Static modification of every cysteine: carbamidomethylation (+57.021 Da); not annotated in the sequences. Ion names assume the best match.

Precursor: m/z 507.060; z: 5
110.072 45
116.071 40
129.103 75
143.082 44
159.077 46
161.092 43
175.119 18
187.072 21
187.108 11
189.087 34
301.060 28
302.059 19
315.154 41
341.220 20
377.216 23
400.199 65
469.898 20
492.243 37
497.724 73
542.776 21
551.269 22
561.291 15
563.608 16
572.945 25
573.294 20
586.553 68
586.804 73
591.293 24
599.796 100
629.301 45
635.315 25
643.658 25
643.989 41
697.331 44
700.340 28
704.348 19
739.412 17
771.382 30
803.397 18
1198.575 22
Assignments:
ion	m/z
y1	175.119
y3	377.216
y4	492.243
y5	629.301
y5^2	315.154
y6	700.340
y7	771.382
y11^2	551.269
y12	1198.575
y12^2	599.796
y12^3	400.199
y13^2	635.315
y19^3	643.658
b2	189.087
a2	161.092
int. AA	143.082
int. TG	159.077
imm(H)	110.072
y19^3+i	643.989
Candidates, best first:
1. STTGQKPVQPTHAPGTTAAAHN(deam)TTR | 90%
PTMs: deamidation on N22
Molecular formula: C105H171N35O38
Species: Homo sapiens
Measured neutral mass: 2530.264 Da

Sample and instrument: In terms of species, the sample is from Homo sapiens. The protein sample was treated with trypsin for digestion. The spectra were recorded with HCD fragmentation.